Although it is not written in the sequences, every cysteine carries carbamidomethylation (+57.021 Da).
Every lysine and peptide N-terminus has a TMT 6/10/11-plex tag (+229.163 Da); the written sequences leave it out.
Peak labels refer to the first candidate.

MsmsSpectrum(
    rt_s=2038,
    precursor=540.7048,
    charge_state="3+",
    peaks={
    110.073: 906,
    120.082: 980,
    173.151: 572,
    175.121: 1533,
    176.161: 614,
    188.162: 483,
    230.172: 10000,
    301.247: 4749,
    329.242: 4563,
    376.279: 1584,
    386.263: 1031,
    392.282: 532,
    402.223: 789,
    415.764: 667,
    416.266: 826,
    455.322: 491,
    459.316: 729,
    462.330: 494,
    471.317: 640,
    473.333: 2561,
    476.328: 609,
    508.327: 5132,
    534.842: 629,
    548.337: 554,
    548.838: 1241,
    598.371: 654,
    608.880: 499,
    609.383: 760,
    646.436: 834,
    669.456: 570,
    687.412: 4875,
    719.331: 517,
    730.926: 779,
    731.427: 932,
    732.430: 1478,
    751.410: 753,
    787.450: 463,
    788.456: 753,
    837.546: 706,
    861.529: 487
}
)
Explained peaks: 376.279 y1, 473.333 y2, 669.456 y4, 837.546 y6, 646.436 y8^2, 329.242 b1, 392.282 b3^2, 476.328 b5^2, 455.322 y2-18, 301.247 a1, 230.172 tag ion
Interpretation: VPKPAPVPK (0.99)
Modifications: only the fixed ones
Monoisotopic mass: 1619.0743 Da
Precursor error: +11.3 ppm
Stretches of unproven order: P2-K3, P4-A5, P6-V7

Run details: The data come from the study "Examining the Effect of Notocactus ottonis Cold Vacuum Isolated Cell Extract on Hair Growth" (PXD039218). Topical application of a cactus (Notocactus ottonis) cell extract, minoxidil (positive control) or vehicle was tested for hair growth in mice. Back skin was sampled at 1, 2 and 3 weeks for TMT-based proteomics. Conditions of this sample: organism: Mus musculus; material: skin; treatment: vehicle (propylene glycol, ethanol, water); time: 1 week; fraction: 4. Digestion of the proteins employed trypsin. Data were collected with HCD fragmentation on Q Exactive.